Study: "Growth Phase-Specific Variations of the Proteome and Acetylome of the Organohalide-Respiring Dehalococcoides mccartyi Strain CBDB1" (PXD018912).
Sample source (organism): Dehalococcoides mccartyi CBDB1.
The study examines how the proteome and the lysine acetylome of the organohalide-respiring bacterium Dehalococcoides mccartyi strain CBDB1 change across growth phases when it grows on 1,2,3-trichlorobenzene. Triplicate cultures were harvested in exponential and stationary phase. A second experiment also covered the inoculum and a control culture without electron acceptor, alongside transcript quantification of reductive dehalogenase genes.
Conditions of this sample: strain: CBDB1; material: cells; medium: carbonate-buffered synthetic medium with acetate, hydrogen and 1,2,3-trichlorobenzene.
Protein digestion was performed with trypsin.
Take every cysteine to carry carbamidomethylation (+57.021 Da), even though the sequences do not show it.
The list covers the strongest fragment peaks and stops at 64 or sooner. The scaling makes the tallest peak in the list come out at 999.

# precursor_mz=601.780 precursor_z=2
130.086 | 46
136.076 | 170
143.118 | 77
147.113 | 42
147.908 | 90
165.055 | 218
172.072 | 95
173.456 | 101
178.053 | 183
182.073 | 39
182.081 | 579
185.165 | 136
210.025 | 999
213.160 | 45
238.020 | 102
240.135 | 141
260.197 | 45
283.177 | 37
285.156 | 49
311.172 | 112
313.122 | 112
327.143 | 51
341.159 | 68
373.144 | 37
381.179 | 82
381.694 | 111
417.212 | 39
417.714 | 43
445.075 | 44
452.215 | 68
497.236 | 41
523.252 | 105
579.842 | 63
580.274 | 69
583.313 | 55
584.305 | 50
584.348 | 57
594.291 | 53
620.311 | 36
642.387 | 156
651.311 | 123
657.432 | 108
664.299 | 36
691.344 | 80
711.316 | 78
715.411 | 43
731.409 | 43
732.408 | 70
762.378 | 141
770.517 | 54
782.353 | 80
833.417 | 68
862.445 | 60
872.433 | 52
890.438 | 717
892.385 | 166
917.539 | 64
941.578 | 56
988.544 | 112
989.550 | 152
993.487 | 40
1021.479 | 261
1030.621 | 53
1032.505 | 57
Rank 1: APAAPGPEAAGMY
Match probability: 99%
Next best: none
Monoisotopic mass: 1201.5438 Da
Intensity explained: 41%
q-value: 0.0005
Protein match: Chaperonin GroEL (groEL, Q3ZYW8)
Residues: 525-537
Protein's organism: Dehalococcoides mccartyi
Measured neutral mass: 1201.545 Da
Order taken from the database: A1-A3, P5-E8
Fragment matches: 182.081 is y1, 313.122 is y2, 892.385 is y9, 240.135 is b3, 311.172 is b4, 691.344 is b8, 762.378 is b9, 833.417 is b10, 890.438 is b11, 1021.479 is b12, 872.433 is b11-H2O, 283.177 is a4, 862.445 is a11, 993.487 is a12, 381.179 is int. PGPE, 452.215 is int. PGPEA, 523.252 is int. PGPEAA, 136.076 is imm(Y)